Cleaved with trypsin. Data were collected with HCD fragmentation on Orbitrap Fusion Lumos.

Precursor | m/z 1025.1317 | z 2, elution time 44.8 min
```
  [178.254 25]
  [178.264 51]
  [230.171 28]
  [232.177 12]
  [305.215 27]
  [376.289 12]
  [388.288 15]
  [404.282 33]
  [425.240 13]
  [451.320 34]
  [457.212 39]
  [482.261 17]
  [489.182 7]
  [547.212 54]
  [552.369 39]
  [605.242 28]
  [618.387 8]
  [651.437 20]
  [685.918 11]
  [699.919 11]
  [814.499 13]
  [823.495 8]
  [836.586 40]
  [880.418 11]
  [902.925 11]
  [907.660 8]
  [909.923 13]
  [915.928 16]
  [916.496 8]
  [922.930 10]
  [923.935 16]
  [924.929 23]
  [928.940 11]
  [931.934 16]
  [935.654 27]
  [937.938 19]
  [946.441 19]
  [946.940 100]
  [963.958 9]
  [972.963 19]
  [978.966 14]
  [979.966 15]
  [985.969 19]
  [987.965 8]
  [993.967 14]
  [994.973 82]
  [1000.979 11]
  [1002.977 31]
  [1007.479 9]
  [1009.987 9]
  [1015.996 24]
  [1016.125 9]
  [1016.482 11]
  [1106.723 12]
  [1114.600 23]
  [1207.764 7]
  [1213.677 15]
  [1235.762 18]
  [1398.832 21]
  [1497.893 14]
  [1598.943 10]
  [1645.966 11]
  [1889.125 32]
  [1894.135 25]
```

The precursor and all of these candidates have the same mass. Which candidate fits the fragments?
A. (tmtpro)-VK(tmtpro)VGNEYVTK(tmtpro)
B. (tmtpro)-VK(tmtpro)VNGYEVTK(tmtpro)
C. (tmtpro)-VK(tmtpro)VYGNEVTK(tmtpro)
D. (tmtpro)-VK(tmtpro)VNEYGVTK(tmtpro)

A, namely (tmtpro)-VK(tmtpro)VGNEYVTK(tmtpro). Count the b and y ions that match: 18 for A, 15 for B, 14 for C and 14 for D.

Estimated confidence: confident
Assignments: 836.586 b2 | 552.369 y2 | 451.320 y1 | 404.282 b1 | 305.215 cleaved tag | 935.654 b3 | 1114.600 y7 | 1398.832 b7 | 651.437 y3 | 1235.762 b6 | 1213.677 y8 | 1497.893 b8 | 814.499 y4 | 376.289 a1 | 1106.723 b5 | 1645.966 y9 | 699.919 b7 2+ | 1598.943 b9 | 1016.125 precursor-H2O 2+ | 823.495 y9 2+ | 618.387 b6 2+ | 907.660 a3 | 1207.764 a6